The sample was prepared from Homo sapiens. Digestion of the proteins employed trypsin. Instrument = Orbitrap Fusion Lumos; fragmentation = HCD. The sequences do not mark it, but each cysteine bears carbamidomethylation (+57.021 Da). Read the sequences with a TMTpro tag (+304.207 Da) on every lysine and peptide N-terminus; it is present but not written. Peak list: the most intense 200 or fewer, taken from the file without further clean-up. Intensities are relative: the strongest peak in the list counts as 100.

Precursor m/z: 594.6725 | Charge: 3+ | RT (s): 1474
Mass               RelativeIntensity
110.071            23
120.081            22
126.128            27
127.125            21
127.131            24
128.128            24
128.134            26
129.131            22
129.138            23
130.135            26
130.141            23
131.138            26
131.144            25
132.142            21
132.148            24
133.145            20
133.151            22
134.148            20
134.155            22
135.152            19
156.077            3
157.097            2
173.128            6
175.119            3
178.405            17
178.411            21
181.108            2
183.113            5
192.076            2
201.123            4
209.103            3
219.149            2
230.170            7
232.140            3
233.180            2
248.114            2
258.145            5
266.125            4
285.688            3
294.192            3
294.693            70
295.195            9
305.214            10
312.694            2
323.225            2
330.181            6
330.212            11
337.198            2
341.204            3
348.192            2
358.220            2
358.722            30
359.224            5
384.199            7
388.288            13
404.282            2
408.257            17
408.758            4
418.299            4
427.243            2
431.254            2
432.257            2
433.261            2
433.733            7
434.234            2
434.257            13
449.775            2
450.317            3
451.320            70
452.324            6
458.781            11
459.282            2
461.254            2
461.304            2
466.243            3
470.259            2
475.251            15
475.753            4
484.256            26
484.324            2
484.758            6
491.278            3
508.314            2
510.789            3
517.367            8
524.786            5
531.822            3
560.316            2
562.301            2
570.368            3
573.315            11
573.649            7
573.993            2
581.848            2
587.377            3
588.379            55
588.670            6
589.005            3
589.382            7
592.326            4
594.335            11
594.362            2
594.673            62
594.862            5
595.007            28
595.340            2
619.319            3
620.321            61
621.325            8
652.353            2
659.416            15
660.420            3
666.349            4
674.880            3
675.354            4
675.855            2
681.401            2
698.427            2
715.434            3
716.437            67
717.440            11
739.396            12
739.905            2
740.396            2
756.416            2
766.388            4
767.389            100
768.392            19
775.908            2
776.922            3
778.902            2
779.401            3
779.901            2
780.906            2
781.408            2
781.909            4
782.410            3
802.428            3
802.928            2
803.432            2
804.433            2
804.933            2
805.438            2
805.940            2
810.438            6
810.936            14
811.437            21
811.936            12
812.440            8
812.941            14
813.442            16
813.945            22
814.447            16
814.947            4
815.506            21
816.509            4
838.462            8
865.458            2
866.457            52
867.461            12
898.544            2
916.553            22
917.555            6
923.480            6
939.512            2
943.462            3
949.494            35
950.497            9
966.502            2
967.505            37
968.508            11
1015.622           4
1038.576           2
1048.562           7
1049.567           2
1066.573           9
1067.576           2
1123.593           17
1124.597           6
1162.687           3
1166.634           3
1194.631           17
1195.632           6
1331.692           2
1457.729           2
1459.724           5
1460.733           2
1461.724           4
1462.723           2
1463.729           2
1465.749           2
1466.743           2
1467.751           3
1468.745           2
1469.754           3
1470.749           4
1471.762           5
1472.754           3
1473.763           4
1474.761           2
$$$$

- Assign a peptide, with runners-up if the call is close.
  EGEFVTVGAHK (confident, 99%)

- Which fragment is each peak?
  451.320 is y1 +K; 588.379 is y2 +H; 294.693 is y2++; 659.416 is y3 +A; 330.212 is y3++; 716.437 is y4 +G; 358.722 is y4++; 815.506 is y5 +V; 408.257 is y5++; 916.553 is y6 +T; 458.781 is y6++; 1015.622 is y7 +V; 508.314 is y7++; 1162.687 is y8 +F; 581.848 is y8++; 674.880 is y10++ +GE; 434.257 is b1 +E; 491.278 is b2 +G; 620.321 is b3 +E; 767.389 is b4 +F; 866.457 is b5 +V; 967.505 is b6 +T; 1066.573 is b7 +V; 1123.593 is b8 +G; 1194.631 is b9 +A; 1331.692 is b10 +H; 666.349 is b10++; 570.368 is y2-H2O; 698.427 is y4-H2O; 898.544 is y6-H2O; 449.775 is y6-H2O++; 949.494 is b6-H2O; 1048.562 is b7-H2O; 592.326 is a3; 739.396 is a4; 838.462 is a5; 939.512 is a6; 1038.576 is a7; 1166.634 is a9; 588.670 is prec-H2O+++; 594.673 is prec+++; 157.097 is int. VG; 173.128 is int. VT-CO; 181.108 is int. AH-CO; 183.113 is int. VT-H2O; 201.123 is int. VT; 209.103 is int. AH; 258.145 is int. TVG; 266.125 is int. GAH; 330.181 is int. FVT-H2O; 348.192 is int. FVT; 110.071 is immonium H; 120.081 is immonium F; 305.214 is cleaved tag; 126.128 is reporter ion; 127.125 is reporter ion; 127.131 is reporter ion; 128.128 is reporter ion; 128.134 is reporter ion; 129.131 is reporter ion; 129.138 is reporter ion; 130.135 is reporter ion; 130.141 is reporter ion; 131.138 is reporter ion; 131.144 is reporter ion; 132.142 is reporter ion; 132.148 is reporter ion; 133.145 is reporter ion; 133.151 is reporter ion; 134.148 is reporter ion; 134.155 is reporter ion; 135.152 is reporter ion; 295.195 is y2++ M+1; 359.224 is y4++ M+1; 408.758 is y5++ M+1; 452.324 is y1 M+1; 459.282 is y6++ M+1; 589.005 is prec-H2O+++ M+1; 589.382 is y2 M+1; 595.007 is prec+++ M+1; 595.340 is prec+++ M+2; 621.325 is b3 M+1; 660.420 is y3 M+1; 717.440 is y4 M+1; 740.396 is a4 M+1; 768.392 is b4 M+1; 816.509 is y5 M+1; 867.461 is b5 M+1; 917.555 is y6 M+1; 950.497 is b6-H2O M+1; 968.508 is b6 M+1; 1049.567 is b7-H2O M+1; 1067.576 is b7 M+1; 1124.597 is b8 M+1; 1195.632 is b9 M+1